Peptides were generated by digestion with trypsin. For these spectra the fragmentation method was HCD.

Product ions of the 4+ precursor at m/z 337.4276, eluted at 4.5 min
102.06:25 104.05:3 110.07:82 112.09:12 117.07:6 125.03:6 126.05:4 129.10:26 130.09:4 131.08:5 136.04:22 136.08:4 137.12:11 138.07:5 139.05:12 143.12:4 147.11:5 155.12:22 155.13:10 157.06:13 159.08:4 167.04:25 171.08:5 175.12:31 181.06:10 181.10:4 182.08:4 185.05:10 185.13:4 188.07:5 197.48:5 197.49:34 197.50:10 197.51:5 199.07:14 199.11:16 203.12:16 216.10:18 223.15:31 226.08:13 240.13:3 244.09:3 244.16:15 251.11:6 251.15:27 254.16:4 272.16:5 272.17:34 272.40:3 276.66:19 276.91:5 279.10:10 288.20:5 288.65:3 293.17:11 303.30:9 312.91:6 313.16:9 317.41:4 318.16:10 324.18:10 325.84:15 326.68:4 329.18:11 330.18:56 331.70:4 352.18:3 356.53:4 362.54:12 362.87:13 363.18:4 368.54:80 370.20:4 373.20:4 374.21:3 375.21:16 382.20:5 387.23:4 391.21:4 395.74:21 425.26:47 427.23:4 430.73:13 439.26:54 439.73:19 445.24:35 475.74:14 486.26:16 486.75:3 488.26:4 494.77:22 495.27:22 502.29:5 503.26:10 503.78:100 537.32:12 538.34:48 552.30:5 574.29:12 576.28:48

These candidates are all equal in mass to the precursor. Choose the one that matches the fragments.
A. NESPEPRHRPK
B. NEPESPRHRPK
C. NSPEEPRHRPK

B = NEPESPRHRPK. b and y ions with a match: 7 for A, 10 for B and 4 for C.

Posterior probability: 0.99
Fragment annotation:
  147.11 y1+ +K
  244.16 y2+ +P
  537.32 y4+ +HR
  395.74 y6++ +PR
  439.26 y7++ +S
  293.17 y7+++
  503.78 y8++ +E
  552.30 y9++ +P
  368.54 y9+++
  276.66 y9++++
  244.09 b2+ +NE
  129.10 y1-H2O+
  130.09 y1-NH3+
  387.23 y6-NH3++
  494.77 y8-H2O++
  495.27 y8-NH3++
  226.08 b2-H2O+
  216.10 a2+
  102.06 imm. E
  110.07 imm. H
  112.09 imm. R-NH3
  276.91 y9++++ isotope